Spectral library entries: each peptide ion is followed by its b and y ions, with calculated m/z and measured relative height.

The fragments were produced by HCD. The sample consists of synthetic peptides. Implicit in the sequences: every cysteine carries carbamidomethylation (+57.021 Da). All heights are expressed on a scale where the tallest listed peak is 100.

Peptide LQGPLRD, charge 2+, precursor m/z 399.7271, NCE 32
picco 242.150 int. 9.00 b2,
picco 250.645 int. 5.00 y4²⁺,
picco 290.146 int. 9.00 y2,
picco 299.171 int. 2.00 b3,
picco 403.230 int. 4.00 y3,
picco 500.283 int. 12.00 y4,
picco 557.304 int. 100.00 y5,
picco 685.363 int. 20.00 y6

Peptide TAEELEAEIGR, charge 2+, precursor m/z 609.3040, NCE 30
picco 173.092 int. 71.00 b2,
picco 175.119 int. 56.98 y1,
picco 232.140 int. 21.00 y2,
picco 302.135 int. 30.00 b3,
picco 345.224 int. 18.99 y3,
picco 431.177 int. 28.00 b4,
picco 474.267 int. 23.00 y4,
picco 544.261 int. 8.00 b5,
picco 545.304 int. 77.00 y5,
picco 674.347 int. 100.00 y6,
picco 787.431 int. 64.99 y7,
picco 916.473 int. 50.00 y8,
picco 1045.516 int. 47.00 y9

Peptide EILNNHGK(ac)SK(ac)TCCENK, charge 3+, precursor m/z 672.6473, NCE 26
picco 147.113 int. 3.00 y1,
picco 243.134 int. 13.00 b2,
picco 261.156 int. 5.00 y2,
picco 355.633 int. 3.00 y5²⁺,
picco 406.157 int. 5.00 y6²⁺,
picco 491.210 int. 3.00 y7²⁺,
picco 534.726 int. 7.00 y8²⁺,
picco 550.229 int. 8.00 y4,
picco 710.260 int. 20.00 y5,
picco 716.819 int. 11.00 y11²⁺,
picco 773.840 int. 15.00 y12²⁺,
picco 778.384 int. 2.00 b7,
picco 811.307 int. 36.01 y6,
picco 830.862 int. 50.00 y13²⁺,
picco 878.393 int. 6.00 b14²⁺,
picco 887.404 int. 100.00 y14²⁺,
picco 943.946 int. 2.00 y15²⁺,
picco 981.413 int. 9.00 y7,
picco 1068.445 int. 16.00 y8

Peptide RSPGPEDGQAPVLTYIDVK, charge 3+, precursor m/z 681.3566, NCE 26
picco 147.113 int. 7.95 y1,
picco 244.140 int. 12.50 b2,
picco 246.181 int. 9.09 y2,
picco 248.137 int. 1.14 b5²⁺,
picco 312.659 int. 4.54 b6²⁺,
picco 361.208 int. 3.41 y3,
picco 370.172 int. 4.54 b7²⁺,
picco 398.215 int. 9.09 b4,
picco 398.683 int. 10.23 b8²⁺,
picco 462.712 int. 22.73 b9²⁺,
picco 474.292 int. 3.41 y4,
picco 498.231 int. 53.42 b10²⁺,
picco 524.308 int. 65.92 y9²⁺,
picco 546.757 int. 6.82 b11²⁺,
picco 559.826 int. 9.09 y10²⁺,
picco 596.291 int. 6.82 b12²⁺,
picco 624.310 int. 15.91 b6,
picco 637.356 int. 12.50 y5,
picco 652.833 int. 4.54 b13²⁺,
picco 703.357 int. 2.27 b14²⁺,
picco 738.403 int. 25.00 y6,
picco 739.337 int. 14.77 b7,
picco 796.358 int. 10.23 b8,
picco 851.487 int. 34.08 y7,
picco 899.965 int. 4.54 y17²⁺,
picco 924.417 int. 32.96 b9,
picco 950.556 int. 12.50 y8,
picco 995.454 int. 56.84 b10,
picco 1047.609 int. 100.00 y9,
picco 1118.646 int. 13.64 y10,
picco 1191.575 int. 4.54 b12

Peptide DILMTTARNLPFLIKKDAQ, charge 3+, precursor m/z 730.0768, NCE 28
picco 147.076 int. 94.43 y1,
picco 218.114 int. 11.11 y2,
picco 229.118 int. 100.00 b2,
picco 342.202 int. 66.65 b3,
picco 408.253 int. 5.55 y7²⁺,
picco 461.235 int. 11.11 y4,
picco 473.243 int. 5.55 b4,
picco 508.763 int. 11.11 b9²⁺,
picco 530.313 int. 50.00 y9²⁺,
picco 565.305 int. 16.66 b10²⁺,
picco 589.330 int. 22.22 y5,
picco 613.832 int. 11.11 b11²⁺,
picco 687.366 int. 11.11 b12²⁺,
picco 702.414 int. 27.78 y6,
picco 757.446 int. 11.11 y13²⁺,
picco 807.970 int. 27.78 y14²⁺,
picco 815.499 int. 16.66 y7,
picco 858.494 int. 88.87 y15²⁺,
picco 902.476 int. 5.55 b8,
picco 924.014 int. 94.43 y16²⁺,
picco 962.567 int. 11.11 y8,
picco 980.556 int. 77.78 y17²⁺,
picco 1016.519 int. 27.78 b9,
picco 1021.577 int. 27.78 b18²⁺,
picco 1059.620 int. 27.78 y9,
picco 1129.603 int. 22.22 b10,
picco 1226.656 int. 16.66 b11

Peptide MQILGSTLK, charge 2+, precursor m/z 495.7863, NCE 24
picco 147.113 int. 5.00 y1,
picco 260.106 int. 68.99 b2,
picco 260.197 int. 2.00 y2,
picco 361.245 int. 2.00 y3,
picco 373.190 int. 21.00 b3,
picco 430.266 int. 2.00 y8²⁺,
picco 486.274 int. 5.00 b4,
picco 505.298 int. 28.00 y5,
picco 618.382 int. 46.00 y6,
picco 731.466 int. 100.00 y7,
picco 859.525 int. 15.00 y8

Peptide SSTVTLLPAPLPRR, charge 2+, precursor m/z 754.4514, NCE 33
picco 175.071 int. 1.00 b2,
picco 175.119 int. 20.00 y1,
picco 276.119 int. 7.00 b3,
picco 375.187 int. 5.00 b4,
picco 403.753 int. 20.00 y7²⁺,
picco 428.273 int. 5.00 y3,
picco 460.295 int. 9.00 y8²⁺,
picco 476.235 int. 12.00 b5,
picco 516.837 int. 4.00 y9²⁺,
picco 567.361 int. 9.00 y10²⁺,
picco 589.319 int. 9.00 b6,
picco 616.896 int. 7.00 y11²⁺,
picco 638.410 int. 10.00 y5,
picco 667.419 int. 7.00 y12²⁺,
picco 702.403 int. 4.00 b7,
picco 709.447 int. 3.00 y6,
picco 710.935 int. 3.00 y13²⁺,
picco 806.500 int. 100.00 y7,
picco 919.584 int. 21.00 y8,
picco 1032.668 int. 11.00 y9,
picco 1133.715 int. 14.00 y10,
picco 1232.784 int. 2.00 y11,
picco 1333.784 int. 6.00 b13

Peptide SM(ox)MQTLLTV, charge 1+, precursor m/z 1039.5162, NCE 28
picco 219.134 int. 6.10 y2,
picco 235.075 int. 69.53 b2,
picco 332.218 int. 3.66 y3,
picco 366.115 int. 40.23 b3,
picco 494.174 int. 71.97 b4,
picco 595.221 int. 89.01 b5,
picco 708.305 int. 100.00 b6,
picco 821.390 int. 53.66 b7,
picco 922.437 int. 24.39 b8

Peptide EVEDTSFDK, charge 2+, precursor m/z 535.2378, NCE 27
picco 147.113 int. 15.00 y1,
picco 229.118 int. 23.00 b2,
picco 262.140 int. 27.00 y2,
picco 299.148 int. 5.00 y5²⁺,
picco 409.208 int. 24.00 y3,
picco 421.182 int. 5.00 y7²⁺,
picco 470.717 int. 3.00 y8²⁺,
picco 496.240 int. 52.00 y4,
picco 597.288 int. 48.00 y5,
picco 712.315 int. 85.99 y6,
picco 841.357 int. 100.00 y7,
picco 940.426 int. 4.00 y8

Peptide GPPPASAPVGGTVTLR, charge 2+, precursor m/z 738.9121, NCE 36
picco 155.081 int. 83.01 b2,
picco 175.119 int. 13.00 y1,
picco 252.134 int. 21.00 b3,
picco 288.203 int. 2.00 y2,
picco 349.187 int. 5.00 b4,
picco 389.251 int. 3.00 y3,
picco 420.224 int. 5.00 b5,
picco 450.269 int. 4.00 y9²⁺,
picco 488.319 int. 1.00 y4,
picco 507.256 int. 1.00 b6,
picco 578.293 int. 4.00 b7,
picco 613.349 int. 8.00 y13²⁺,
picco 646.388 int. 3.00 y6,
picco 661.875 int. 42.99 y14²⁺,
picco 703.410 int. 11.00 y7,
picco 710.401 int. 2.00 y15²⁺,
picco 802.478 int. 4.00 y8,
picco 899.531 int. 100.00 y9,
picco 970.568 int. 24.00 y10,
picco 1057.600 int. 27.00 y11,
picco 1128.637 int. 17.00 y12,
picco 1225.690 int. 97.02 y13,
picco 1322.743 int. 87.01 y14